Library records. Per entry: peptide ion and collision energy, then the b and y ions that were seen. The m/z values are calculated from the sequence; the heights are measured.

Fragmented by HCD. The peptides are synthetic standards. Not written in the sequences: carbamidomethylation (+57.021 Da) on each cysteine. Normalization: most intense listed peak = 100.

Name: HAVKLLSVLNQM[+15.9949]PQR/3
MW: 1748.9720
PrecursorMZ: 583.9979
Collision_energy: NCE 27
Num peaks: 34
175.119 15 y1+
209.103 18 b2+
275.179 2 b5++
303.178 3 y2+
308.172 8 b3+
331.721 15 b6++
338.166 6 y5++
375.237 8 b7++
395.187 14 y6++
400.230 70 y3+
424.771 35 b8++
436.267 3 b4+
451.729 12 y7++
481.313 30 b9++
501.263 3 y8++
538.335 9 b10++
544.779 2 y9++
547.266 35 y4+
549.351 10 b5+
602.364 22 b11++
662.435 14 b6+
675.324 44 y5+
675.882 12 b12++
749.467 8 b7+
771.445 7 y13++
788.437 3 b14++
789.367 100 y6+
806.964 10 y14++
848.535 20 b8+
902.451 60 y7+
961.619 9 b9+
1001.520 8 y8+
1075.662 6 b10+
1088.552 10 y9+

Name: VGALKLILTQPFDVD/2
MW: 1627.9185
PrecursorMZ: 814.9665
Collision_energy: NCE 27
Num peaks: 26
157.097 2 b2+
228.134 5 b3+
233.113 10 y2+
341.218 5 b4+
348.140 3 y3+
455.310 2 b9++
469.313 5 b5+
495.209 2 y4+
519.340 6 b10++
567.866 4 b11++
582.397 17 b6+
592.261 100 y5+
641.400 2 b12++
695.481 38 b7+
698.914 16 b13++
720.320 10 y6+
748.448 4 b14++
808.565 37 b8+
821.368 5 y7+
909.613 23 b9+
934.452 6 y8+
1037.672 68 b10+
1047.536 1 y9+
1281.793 5 b12+
1288.715 2 y11+
1396.820 7 b13+

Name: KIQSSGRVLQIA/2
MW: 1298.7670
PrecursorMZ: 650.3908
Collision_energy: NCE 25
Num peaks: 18
203.139 11 y2+
242.186 14 b2+
331.198 7 y3+
370.245 9 b3+
485.296 6 b9++
529.801 7 y10++
549.325 86 b10++
586.343 5 y11++
605.867 100 b11++
756.473 7 y7+
757.432 4 b7+
843.505 11 y8+
856.500 5 b8+
930.537 34 y9+
969.584 15 b9+
1058.595 65 y10+
1097.643 9 b10+
1171.679 23 y11+

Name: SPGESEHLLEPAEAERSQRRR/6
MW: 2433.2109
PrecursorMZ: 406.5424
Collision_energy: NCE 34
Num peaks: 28
175.119 69 y1+
185.092 14 b2+
242.114 6 b3+
286.842 8 y6+++
329.857 1 y7+++
331.220 2 y2+
351.710 3 y5++
353.536 34 y8+++
362.648 56 b7++
371.156 9 b4+
396.550 61 y9+++
419.190 34 b8++
420.229 77 y10+++
429.760 4 y6++
452.580 100 y11+++
475.733 8 b9++
494.281 2 y7++
495.594 4 y12+++
529.800 5 y8++
533.289 6 y13+++
570.983 3 y14+++
587.231 9 b6+
594.321 4 y9++
629.840 7 y10++
678.366 5 y11++
724.290 41 b7+
742.887 2 y12++
837.374 12 b8+

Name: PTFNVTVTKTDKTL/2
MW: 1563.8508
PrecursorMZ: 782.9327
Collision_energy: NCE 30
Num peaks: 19
132.102 10 y1+
199.108 15 b2+
233.150 20 y2+
346.176 9 b3+
361.245 10 y3+
460.219 46 b4+
559.287 28 b5+
577.319 17 y5+
610.348 5 y11++
666.862 8 b12++
705.414 18 y6+
717.385 35 b13++
759.404 7 b7+
806.462 39 y7+
905.530 26 y8+
1006.578 100 y9+
1105.646 76 y10+
1204.621 11 b11+
1332.716 7 b12+

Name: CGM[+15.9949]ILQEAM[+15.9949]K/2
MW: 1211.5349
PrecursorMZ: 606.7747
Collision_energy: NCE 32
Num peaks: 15
147.113 26 y1+
218.059 32 b2+
294.148 18 y2+
365.095 100 b3+
365.185 23 y3+
478.179 21 b4+
494.228 20 y4+
498.249 3 y8++
591.263 8 b5+
622.286 33 y5+
719.321 2 b6+
735.371 67 y6+
848.455 36 y7+
995.490 11 y8+
1052.511 7 y9+

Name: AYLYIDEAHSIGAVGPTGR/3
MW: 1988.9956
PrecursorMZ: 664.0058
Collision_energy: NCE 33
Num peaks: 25
175.119 5 y1+
232.140 4 y2+
235.108 100 b2+
333.188 3 y3+
348.192 33 b3+
430.241 19 y4+
487.262 55 y5+
511.255 4 b4+
526.286 26 y11++
561.804 7 y12++
586.331 19 y6+
626.326 11 y13++
657.368 11 y7+
683.839 30 y14++
714.389 84 y8+
740.381 49 y15++
821.913 62 y16++
827.473 37 y9+
878.455 34 y17++
914.505 79 y10+
959.987 1 y18++
1051.564 41 y11+
1122.601 14 y12+
1251.644 3 y13+
1366.671 12 y14+

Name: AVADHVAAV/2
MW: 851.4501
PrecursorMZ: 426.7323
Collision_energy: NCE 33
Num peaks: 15
118.086 47 y1+
171.113 47 b2+
189.123 24 y2+
242.150 3 b3+
297.156 3 b6++
332.674 1 b7++
357.177 1 b4+
494.236 100 b5+
496.288 8 y5+
593.304 34 b6+
611.315 3 y6+
664.341 39 b7+
682.352 20 y7+
735.378 11 b8+
781.420 2 y8+